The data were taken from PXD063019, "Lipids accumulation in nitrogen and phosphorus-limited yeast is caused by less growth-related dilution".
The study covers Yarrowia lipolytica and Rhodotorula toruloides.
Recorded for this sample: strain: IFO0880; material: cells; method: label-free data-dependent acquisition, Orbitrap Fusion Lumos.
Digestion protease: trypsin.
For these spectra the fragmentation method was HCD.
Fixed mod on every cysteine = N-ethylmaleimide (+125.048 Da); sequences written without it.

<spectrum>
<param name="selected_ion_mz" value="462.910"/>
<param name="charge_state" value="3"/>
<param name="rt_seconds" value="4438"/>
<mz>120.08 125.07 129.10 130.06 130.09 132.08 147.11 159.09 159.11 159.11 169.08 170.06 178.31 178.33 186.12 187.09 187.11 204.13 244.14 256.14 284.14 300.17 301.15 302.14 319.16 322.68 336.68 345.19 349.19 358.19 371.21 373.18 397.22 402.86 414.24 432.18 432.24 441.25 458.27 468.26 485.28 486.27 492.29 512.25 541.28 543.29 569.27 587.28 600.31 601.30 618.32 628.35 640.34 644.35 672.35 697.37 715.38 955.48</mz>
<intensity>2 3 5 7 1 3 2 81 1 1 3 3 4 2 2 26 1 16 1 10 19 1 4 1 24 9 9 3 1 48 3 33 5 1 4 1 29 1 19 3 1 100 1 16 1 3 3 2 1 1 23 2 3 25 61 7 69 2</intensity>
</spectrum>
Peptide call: RSELWPWLDGK (confident, 99%)
Calculated mass: 1385.7092 Da; Explained intensity: 88%; Cleavages seen: 9 of 10; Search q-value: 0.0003; Neutral mass: 1385.708 Da
Ion assignments: 147.11 -> y1 +K, 204.13 -> y2 +G, 319.16 -> y3 +D, 432.24 -> y4 +L, 618.32 -> y5 +W, 715.38 -> y6 +P, 358.19 -> y6^2, 244.14 -> b2 +RS, 373.18 -> b3 +E, 486.27 -> b4 +L, 672.35 -> b5 +W, 336.68 -> b5^2, 955.48 -> b7 +PW, 129.10 -> y1-H2O, 130.09 -> y1-NH3, 186.12 -> y2-H2O, 187.11 -> y2-NH3, 301.15 -> y3-H2O, 302.14 -> y3-NH3, 414.24 -> y4-H2O, 600.31 -> y5-H2O, 601.30 -> y5-NH3, 697.37 -> y6-H2O, 349.19 -> y6-H2O^2, 468.26 -> b4-H2O, 345.19 -> a3, 458.27 -> a4, 644.35 -> a5, 256.14 -> int(WP-CO), 284.14 -> int(WP), 300.17 -> int(LW), 397.22 -> int(LWP), 512.25 -> int(PWLD), 569.27 -> int(PWLDG), 159.09 -> immonium W